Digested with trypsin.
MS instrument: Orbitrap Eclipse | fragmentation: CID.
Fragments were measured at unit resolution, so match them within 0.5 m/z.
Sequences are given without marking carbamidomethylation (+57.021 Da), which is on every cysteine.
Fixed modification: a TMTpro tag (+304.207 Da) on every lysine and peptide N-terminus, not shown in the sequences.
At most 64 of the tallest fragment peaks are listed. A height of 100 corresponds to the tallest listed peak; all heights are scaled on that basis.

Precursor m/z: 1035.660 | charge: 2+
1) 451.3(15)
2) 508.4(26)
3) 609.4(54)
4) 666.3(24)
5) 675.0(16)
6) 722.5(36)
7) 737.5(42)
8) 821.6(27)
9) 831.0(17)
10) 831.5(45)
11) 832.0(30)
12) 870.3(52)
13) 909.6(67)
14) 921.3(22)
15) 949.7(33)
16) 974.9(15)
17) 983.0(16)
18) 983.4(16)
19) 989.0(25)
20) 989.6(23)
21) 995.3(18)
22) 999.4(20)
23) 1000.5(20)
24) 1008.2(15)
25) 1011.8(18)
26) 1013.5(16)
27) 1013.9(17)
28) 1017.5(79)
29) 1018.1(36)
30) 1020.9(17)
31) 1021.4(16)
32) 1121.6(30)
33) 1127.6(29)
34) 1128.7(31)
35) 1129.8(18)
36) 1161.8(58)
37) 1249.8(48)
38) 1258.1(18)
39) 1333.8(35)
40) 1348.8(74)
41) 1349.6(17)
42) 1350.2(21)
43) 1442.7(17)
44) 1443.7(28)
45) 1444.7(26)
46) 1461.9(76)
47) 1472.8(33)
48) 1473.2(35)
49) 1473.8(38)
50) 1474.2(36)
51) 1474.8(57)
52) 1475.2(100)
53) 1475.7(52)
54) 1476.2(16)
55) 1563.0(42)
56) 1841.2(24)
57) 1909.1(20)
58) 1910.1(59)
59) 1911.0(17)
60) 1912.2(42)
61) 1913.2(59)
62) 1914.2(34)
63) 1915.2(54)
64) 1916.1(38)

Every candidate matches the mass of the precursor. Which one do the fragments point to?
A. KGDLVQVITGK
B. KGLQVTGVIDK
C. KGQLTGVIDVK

Candidate A. Count of matched b and y ions: 16 for A, 3 for B and 3 for C.

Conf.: secure
Explained peaks: 451.3 y_1, 508.4 y_2, 609.4 y_3, 675.0 b_7(2+), 722.5 y_4, 737.5 b_1, 821.6 y_5, 909.6 b_3, 949.7 y_6, 1121.6 b_5, 1161.8 y_8, 1249.8 b_6, 1333.8 y_10, 1348.8 b_7, 1349.6 b_7 M+1, 1461.9 b_8, 1563.0 b_9